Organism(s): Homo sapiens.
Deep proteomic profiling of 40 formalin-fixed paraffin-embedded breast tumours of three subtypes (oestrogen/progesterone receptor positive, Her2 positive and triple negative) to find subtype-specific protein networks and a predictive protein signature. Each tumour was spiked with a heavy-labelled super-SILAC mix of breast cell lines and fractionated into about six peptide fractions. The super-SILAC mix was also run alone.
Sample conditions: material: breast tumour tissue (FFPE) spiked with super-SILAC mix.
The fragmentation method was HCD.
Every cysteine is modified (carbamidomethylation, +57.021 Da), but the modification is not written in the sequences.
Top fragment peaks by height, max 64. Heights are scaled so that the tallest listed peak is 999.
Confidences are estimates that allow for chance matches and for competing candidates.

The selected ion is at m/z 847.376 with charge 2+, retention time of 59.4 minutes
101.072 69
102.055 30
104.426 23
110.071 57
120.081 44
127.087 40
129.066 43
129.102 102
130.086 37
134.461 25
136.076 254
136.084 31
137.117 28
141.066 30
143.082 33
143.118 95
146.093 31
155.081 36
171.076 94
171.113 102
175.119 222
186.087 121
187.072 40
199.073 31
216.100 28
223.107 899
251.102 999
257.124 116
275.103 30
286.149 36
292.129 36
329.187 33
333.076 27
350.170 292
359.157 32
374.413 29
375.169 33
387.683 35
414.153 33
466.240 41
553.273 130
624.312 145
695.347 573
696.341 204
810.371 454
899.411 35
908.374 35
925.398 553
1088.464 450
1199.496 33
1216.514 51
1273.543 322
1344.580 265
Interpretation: SYVAGQYDDAASYQR
Estimated probability: 99%
Close rivals: none found
Chemical formula: C73H104N20O27; Theoretical neutral mass: 1692.7380 Da; Taxon: Homo sapiens; Neutral mass: 1692.737 Da; Residues the ladder does not order: S1-Y2, Y13-Q14
Ions assigned: 175.12 (y(1)+), 466.24 (y(3)+), 553.27 (y(4)+), 624.31 (y(5)+), 695.35 (y(6)+), 810.37 (y(7)+), 925.40 (y(8)+), 1088.46 (y(9)+), 1216.51 (y(10)+), 1273.54 (y(11)+), 1344.58 (y(12)+), 251.10 (b(2)+), 350.17 (b(3)+), 286.15 (y(2)-NH3+), 908.37 (y(8)-NH3+), 1199.50 (y(10)-NH3+), 223.11 (a(2)+), 129.07 (int. AG), 143.08 (int. AA), 143.12 (int. VA-CO), 171.11 (int. VA), 186.09 (int. GQ), 187.07 (int. DA), 257.12 (int. AGQ), 292.13 (int. QY), 101.07 (immonium Q), 136.08 (immonium Y)